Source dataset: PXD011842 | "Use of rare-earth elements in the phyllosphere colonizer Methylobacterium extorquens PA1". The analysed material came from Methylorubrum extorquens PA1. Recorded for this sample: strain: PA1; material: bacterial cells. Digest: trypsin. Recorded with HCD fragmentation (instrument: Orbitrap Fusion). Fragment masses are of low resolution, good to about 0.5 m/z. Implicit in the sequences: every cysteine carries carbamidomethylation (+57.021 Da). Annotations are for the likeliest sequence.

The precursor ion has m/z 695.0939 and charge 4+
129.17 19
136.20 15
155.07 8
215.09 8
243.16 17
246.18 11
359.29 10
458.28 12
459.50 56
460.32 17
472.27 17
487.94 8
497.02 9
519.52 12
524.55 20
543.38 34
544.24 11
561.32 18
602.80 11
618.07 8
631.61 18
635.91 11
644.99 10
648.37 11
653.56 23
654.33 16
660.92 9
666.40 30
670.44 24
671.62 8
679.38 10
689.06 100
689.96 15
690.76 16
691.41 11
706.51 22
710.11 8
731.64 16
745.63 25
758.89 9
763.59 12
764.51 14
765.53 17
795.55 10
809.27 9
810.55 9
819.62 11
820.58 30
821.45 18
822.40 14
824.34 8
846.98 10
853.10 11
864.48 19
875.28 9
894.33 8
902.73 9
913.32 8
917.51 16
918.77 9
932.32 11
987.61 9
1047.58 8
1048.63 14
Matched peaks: y2 +AR 246.18 | y3 +L 359.29 | y4 +L 472.27 | y5 +A 543.38 | y6 +Y 706.51 | y8 +GG 820.58 | y9 +P 917.51 | y10^2 +G 487.94 | y13^2 +QAD 644.99 | b11^2 618.07 | b13^2 +AA 689.06 | b15^2 +IQ 809.27 | b17^2 +AD 902.73 | b2-18 155.07 | y9^2 or b13^3 459.50 | b12^2 or b19^3 653.56 | y7 or y16-18^2 763.59 | parent-18^4 690.76 | immonium Y 136.20 | y5 isotope 544.24 | y8 isotope 821.45
Shortlist:
1. DGKAEEADRDFAAIQADGPGGYALLAR [99%]
PTMs: none
Monoisotopic mass: 2776.3416 Da
Share of listed intensity explained: 44%
Bond coverage: 12 of 26
Measured neutral mass: 2776.346 Da
Residues the ladder does not order: D1-F11, A16-D17, A26-R27